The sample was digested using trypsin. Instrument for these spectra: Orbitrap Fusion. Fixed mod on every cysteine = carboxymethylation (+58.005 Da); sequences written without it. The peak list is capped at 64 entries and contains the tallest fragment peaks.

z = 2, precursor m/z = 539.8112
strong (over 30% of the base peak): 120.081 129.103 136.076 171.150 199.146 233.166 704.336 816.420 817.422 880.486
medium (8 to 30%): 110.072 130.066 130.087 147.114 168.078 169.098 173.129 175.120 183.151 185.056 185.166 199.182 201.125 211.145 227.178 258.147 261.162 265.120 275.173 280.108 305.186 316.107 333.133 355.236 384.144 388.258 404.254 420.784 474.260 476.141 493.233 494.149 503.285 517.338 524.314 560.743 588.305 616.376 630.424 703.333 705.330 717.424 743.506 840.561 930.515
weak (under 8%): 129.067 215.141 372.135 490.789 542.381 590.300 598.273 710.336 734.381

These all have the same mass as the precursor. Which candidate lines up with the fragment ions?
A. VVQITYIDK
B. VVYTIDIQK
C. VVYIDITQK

Option B, VVYTIDIQK. The matched b and y ions number 3 for A, 8 for B and 5 for C.

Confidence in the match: near certain
Labelled peaks: y1-18 129.103; y1-17 130.087; Y immonium 136.076; y1 147.114; a2 171.150; b2 199.146; y2-17 258.147; y2 275.173; y3 388.258; internal-YTID 493.233; y4 503.285; y5 616.376; y6 717.424; y7 880.486